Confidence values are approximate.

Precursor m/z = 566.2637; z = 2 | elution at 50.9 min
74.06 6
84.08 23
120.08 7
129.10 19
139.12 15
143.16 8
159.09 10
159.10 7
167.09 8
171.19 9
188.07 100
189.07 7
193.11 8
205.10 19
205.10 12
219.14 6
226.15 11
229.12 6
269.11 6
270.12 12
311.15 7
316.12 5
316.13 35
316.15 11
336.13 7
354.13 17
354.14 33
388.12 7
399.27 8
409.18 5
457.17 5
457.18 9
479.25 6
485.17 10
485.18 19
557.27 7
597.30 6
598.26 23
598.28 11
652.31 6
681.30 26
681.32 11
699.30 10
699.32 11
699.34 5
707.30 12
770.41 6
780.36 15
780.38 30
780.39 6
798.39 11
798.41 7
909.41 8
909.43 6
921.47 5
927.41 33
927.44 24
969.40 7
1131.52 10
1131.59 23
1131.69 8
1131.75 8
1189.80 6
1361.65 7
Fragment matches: 205.10 = y1 +W, 354.14 = b3 +TDH, 485.18 = b4 +M, 598.26 = b5 +L, 699.32 = b6 +T, 798.39 = b7 +V, 927.44 = b8 +E, 316.13 = y2-H2O, 336.13 = b3-H2O, 681.30 = b6-H2O, 780.38 = b7-H2O, 909.41 = b8-H2O, 457.18 = a4, 557.27 = precursor-H2O 2+, 1131.52 = precursor, 159.09 = Imm-W
Assignment: TDHMLTVEW 99%
Chemical formula: C50H74N12O16S
Calculated monoisotopic mass: 1130.5066 Da
Share of listed intensity explained: 34%
Backbone bonds with an ion: 6 of 8
Protein match: Branched-chain-amino-acid aminotransferase, cytosolic (BCAT1, P54687)
Residues the ladder does not order: T1-H3

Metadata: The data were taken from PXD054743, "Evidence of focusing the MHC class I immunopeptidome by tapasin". The sample was sourced from Homo sapiens. Experimental condition: strain: LCL 721.220; material: B-lymphoblast cell line; genotype: HLA-B*44:02 with tapasin; extract: MHC class I immunoaffinity purified peptides, acid eluted; fraction: 5. The samples were not digested with a protease. Recorded on TripleTOF 5600.